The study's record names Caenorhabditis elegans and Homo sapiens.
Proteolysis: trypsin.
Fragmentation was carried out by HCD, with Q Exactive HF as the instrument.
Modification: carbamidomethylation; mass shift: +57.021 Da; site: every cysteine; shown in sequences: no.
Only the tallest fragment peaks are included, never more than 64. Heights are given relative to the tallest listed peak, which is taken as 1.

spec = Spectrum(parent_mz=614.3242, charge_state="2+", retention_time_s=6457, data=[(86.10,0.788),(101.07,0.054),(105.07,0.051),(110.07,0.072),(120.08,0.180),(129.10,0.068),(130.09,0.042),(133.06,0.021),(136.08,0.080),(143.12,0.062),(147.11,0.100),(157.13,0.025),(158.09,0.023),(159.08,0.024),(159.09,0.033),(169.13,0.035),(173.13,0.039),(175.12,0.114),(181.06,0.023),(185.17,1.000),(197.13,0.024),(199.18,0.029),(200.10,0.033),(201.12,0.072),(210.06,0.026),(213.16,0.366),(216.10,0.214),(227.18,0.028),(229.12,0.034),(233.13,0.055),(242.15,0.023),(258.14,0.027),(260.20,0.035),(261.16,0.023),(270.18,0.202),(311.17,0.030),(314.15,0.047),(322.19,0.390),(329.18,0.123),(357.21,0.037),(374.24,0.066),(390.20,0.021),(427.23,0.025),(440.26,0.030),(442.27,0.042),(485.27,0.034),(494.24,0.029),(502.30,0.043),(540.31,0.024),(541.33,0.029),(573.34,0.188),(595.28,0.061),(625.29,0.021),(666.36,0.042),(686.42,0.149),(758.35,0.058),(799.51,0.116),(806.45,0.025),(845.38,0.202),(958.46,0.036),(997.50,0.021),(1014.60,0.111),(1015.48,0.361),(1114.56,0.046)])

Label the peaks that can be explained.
{"immonium L/I": 86.10, "immonium F": 120.08, "immonium Y": 136.08, "y1-NH3": 158.09, "int(TG)": 159.08, "int(LS-CO)": 173.13, "y1": 175.12, "a2": 185.17, "int(LS)": 201.12, "b2": 213.16, "int(GLS)": 258.14, "b3": 270.18, "y2": 322.19, "int(VGLS)": 357.21, "y4": 494.24, "y5": 595.28, "y6": 758.35, "y7": 845.38, "y8": 958.46, "y9": 1015.48, "y10": 1114.56}

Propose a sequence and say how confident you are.
IVGLSYTGDFR
How sure: 0.99
Competing matches: none close
Probably mixed in: VISQLIAQNLK [z=2] - y1 147.11, y2 260.20, y3 374.24, y4 502.30, b5 541.33, y5 573.34, y6 686.42, y7 799.51, y9 1014.60